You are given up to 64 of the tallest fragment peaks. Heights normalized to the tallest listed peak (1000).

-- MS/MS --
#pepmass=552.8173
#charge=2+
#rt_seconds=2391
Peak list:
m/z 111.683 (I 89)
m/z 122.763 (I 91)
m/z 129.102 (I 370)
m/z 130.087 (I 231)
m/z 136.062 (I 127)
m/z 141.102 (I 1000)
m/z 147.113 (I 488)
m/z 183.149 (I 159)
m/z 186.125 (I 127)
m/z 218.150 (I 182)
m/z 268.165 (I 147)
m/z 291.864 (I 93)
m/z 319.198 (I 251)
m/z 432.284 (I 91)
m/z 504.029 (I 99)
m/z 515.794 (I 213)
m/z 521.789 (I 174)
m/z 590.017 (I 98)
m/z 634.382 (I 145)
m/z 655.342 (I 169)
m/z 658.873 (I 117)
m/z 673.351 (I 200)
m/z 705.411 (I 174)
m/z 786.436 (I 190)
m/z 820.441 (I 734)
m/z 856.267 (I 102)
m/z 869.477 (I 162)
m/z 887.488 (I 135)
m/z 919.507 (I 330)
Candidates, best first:
  K[+57.0215]VDATTITAK 50%
  [+57.0215]-KVDATTITAK 35%
From protein: External NADH-ubiquinone oxidoreductase 1, mitochondrial (NDE1, P40215)
Protein positions: 354-363
Assignments under the best match:
y8 820.441
y1 147.113
y1-H2O 129.102
y9 919.507
y3 319.198
y1-NH3 130.087
b6 673.351
b7 786.436
y2 218.150
y7 705.411
b6-H2O 655.342
b8-H2O 869.477
b2-NH3 268.165
y6 634.382
b8 887.488
y4 432.284

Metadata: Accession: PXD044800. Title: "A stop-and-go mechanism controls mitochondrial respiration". The specimen is from Saccharomyces cerevisiae. Sample conditions: material: mitochondria. Enzymatic digestion was performed using trypsin. Mass spectrometer used: Orbitrap Exploris 480.